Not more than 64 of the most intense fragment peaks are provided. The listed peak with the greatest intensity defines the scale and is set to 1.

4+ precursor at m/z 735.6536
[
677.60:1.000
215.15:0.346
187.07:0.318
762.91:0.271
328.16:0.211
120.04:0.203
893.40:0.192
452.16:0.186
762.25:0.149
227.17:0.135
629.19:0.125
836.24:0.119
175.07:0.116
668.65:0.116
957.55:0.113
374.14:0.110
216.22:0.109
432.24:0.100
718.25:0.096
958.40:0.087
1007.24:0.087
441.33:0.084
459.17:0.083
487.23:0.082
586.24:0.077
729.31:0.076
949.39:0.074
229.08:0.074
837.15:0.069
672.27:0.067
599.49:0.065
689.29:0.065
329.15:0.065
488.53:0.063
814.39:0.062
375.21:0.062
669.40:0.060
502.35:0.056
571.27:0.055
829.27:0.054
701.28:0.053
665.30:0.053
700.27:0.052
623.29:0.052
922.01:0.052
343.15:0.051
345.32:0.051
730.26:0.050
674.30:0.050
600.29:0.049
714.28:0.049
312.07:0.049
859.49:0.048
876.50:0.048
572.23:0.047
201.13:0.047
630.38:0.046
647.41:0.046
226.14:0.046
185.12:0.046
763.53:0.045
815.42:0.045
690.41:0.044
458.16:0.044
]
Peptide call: TLILPEFLVENFGIPPELIDAADTRR
Certainty: near certain, 99%
PTMs: none | Monoisotopic mass: 2938.5804 Da | Mass error: +1.7 ppm | Share of listed intensity explained: 50% | Backbone bonds with an ion: 14 of 25 | Protein: Uncharacterized protein (SPN3US_0018, G5DEB1) | Residues: 667-692 | Taxon: Salmonella phage | Neutral mass: 2938.585 Da | Order not shown by the fragments: T1-L2, P5-F7, G13-I14, P15-L18, I19-D20, A21-D23, T24-R25
What each peak is:
y12(2+) 677.60
b2 215.15
a2 187.07
b3 328.16
F immonium 120.04
y16(2+) 893.40
y14(2+) 762.25
y15(2+) 836.24
y1 175.07
y17(2+) 957.55
y3 432.24
y18(2+) 1007.24
b4 441.33
y8(2+) 459.17
y6-NH3 672.27
y6 689.29
b7 814.39

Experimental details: Sample species: Salmonella phage SPN3US. Sample details: material: cells; medium: M9CA medium with glucose. Digest: trypsin. For these measurements the instrument was Orbitrap Fusion Lumos. The fragment scans are low resolution (about ±0.5 m/z).